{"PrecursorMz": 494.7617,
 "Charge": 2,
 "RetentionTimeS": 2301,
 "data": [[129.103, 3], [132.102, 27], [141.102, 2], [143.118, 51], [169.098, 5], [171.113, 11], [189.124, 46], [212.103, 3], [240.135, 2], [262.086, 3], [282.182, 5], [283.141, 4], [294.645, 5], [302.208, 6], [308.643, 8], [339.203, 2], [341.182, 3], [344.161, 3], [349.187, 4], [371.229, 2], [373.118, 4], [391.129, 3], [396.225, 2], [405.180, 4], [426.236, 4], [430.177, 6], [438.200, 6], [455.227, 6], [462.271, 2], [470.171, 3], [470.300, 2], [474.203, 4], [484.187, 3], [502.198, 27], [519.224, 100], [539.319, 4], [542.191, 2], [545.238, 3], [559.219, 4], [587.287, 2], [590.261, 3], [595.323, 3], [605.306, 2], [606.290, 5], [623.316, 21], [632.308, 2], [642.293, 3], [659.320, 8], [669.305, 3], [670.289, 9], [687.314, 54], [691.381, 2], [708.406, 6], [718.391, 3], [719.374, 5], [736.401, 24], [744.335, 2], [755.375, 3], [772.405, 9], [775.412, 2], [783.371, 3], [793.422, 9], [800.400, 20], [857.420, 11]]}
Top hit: KEM[Oxidation]NPALGI (0.99)
Chemical formula: C42H73N11O14S; Precursor mass error: +3.0 ppm; Intensity explained: 76%; Bonds covered: 6 of 8; Protein match: T-complex protein 1 subunit epsilon (CCT5, P48643); Location: 483-491; Precursor neutral mass: 987.509 Da
Fragment matches:
| m/z | ion |
|---|---|
| 132.102 | y(1) |
| 141.102 | PA-CO internal |
| 169.098 | PA internal |
| 171.113 | y(2)-H2O |
| 189.124 | y(2) |
| 212.103 | NP internal |
| 240.135 | b(2)-H2O |
| 262.086 | M[Oxidation]N internal |
| 282.182 | PAL internal |
| 283.141 | NPA internal |
| 302.208 | y(3) |
| 308.643 | b(5)^2+ |
| 339.203 | PALG internal |
| 341.182 | b(3)-CH4SO |
| 344.161 | b(6)^2+ |
| 373.118 | EM[Oxidation]N-H2O internal |
| 391.129 | EM[Oxidation]N internal |
| 396.225 | NPAL internal |
| 405.180 | b(3) |
| 430.177 | M[Oxidation]NPA internal |
| 455.227 | b(4)-CH4SO |
| 470.300 | y(5) |
| 502.198 | b(4)-NH3 |
| 519.224 | b(4) |
| 623.316 | b(6)-CH4SO |
| 659.320 | a(6) |
| 669.305 | b(6)-H2O |
| 670.289 | b(6)-NH3 |
| 687.314 | b(6) |
| 736.401 | b(7)-CH4SO |
| 772.405 | a(7) |
| 783.371 | b(7)-NH3 |
| 793.422 | b(8)-CH4SO |
| 800.400 | b(7) |
| 857.420 | b(8) |

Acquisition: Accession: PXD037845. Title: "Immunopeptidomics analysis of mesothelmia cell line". Sample: Homo sapiens. Digestion protocol: none (no protease). Spectra from Orbitrap Fusion.